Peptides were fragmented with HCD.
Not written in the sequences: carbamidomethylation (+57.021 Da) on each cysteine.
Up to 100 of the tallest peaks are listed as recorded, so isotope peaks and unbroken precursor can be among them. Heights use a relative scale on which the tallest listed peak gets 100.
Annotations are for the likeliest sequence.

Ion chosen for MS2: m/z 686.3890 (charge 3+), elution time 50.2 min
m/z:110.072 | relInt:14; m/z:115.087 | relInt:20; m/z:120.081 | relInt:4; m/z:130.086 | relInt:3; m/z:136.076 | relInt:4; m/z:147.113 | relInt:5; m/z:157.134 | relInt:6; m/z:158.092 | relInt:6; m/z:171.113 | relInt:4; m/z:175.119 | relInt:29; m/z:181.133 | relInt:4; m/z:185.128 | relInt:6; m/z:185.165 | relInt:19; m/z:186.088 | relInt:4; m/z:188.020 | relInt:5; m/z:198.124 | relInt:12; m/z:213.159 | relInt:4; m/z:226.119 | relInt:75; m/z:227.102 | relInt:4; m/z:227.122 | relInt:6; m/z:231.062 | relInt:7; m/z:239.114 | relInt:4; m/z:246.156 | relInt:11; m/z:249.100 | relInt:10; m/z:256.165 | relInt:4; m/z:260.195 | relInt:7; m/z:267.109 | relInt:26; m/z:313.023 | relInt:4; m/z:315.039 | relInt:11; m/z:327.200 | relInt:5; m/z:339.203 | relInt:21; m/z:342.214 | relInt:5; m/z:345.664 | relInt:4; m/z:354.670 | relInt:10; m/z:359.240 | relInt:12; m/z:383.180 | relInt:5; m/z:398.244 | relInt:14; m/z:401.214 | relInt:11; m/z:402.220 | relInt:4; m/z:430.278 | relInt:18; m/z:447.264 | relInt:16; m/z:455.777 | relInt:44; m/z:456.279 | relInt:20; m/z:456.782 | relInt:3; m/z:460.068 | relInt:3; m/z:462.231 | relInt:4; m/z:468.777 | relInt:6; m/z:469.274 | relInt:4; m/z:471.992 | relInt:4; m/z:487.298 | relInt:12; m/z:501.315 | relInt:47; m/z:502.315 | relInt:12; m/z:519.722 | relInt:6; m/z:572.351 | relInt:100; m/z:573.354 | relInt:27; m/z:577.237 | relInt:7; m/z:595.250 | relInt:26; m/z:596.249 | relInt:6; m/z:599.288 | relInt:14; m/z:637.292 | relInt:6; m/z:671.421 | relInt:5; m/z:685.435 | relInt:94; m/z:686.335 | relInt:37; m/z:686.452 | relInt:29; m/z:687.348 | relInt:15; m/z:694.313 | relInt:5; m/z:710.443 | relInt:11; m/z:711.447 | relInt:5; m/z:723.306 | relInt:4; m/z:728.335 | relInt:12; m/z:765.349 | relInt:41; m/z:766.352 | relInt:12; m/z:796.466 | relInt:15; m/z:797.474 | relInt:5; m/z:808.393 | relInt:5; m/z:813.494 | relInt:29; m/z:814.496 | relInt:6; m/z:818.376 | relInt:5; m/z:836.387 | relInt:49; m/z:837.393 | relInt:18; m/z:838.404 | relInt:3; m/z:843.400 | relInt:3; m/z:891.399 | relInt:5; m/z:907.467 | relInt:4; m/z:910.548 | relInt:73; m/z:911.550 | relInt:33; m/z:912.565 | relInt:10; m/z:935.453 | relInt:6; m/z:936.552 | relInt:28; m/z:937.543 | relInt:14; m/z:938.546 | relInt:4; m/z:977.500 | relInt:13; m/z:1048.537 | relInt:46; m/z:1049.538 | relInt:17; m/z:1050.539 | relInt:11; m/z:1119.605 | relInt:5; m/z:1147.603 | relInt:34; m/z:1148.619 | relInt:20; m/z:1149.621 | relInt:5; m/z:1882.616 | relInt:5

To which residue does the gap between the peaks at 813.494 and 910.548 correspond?
Taking the difference yields 97.054, in agreement with proline (P), residue mass 97.053.

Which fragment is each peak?
Imm-H: 110.072
internal LA-28: 157.134
y1-17: 158.092
internal LG: 171.113
y1: 175.119
internal LA: 185.128
a2: 185.165
internal GQ: 186.088
internal PQ-28: 198.124
b2: 213.159
internal PQ: 226.119
internal PQ M+1: 227.122
internal Q[Deamidated]H-28: 239.114
y2: 246.156
internal LAA: 256.165
internal Q[Deamidated]H: 267.109
internal LAAA: 327.200
internal PQL: 339.203
y3-17: 342.214
y3: 359.240
b4: 398.244
y4: 430.278
y9-17^2: 447.264
y9^2: 455.777
y9^2 M+1: 456.279
y9^2 M+2: 456.782
y5: 501.315
y5 M+1: 502.315
y6: 572.351
y6 M+1: 573.354
y8-17: 796.466
y8-17 M+1: 797.474
y8: 813.494
y8 M+1: 814.496
y9: 910.548
y9 M+1: 911.550
b9: 977.500
b10: 1048.537
b10 M+1: 1049.538
b10 M+2: 1050.539
b11: 1147.603

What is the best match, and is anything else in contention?
1. VLGQLQ[Deamidated]HEAAVPQLAAALAR - 0.95

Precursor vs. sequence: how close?
Computed m/z 686.3883, giving +1.1 ppm error.

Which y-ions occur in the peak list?
y1, y2, y3, y4, y5, y6, y8 and y9.

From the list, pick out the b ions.
b2, b4, b9, b10 and b11.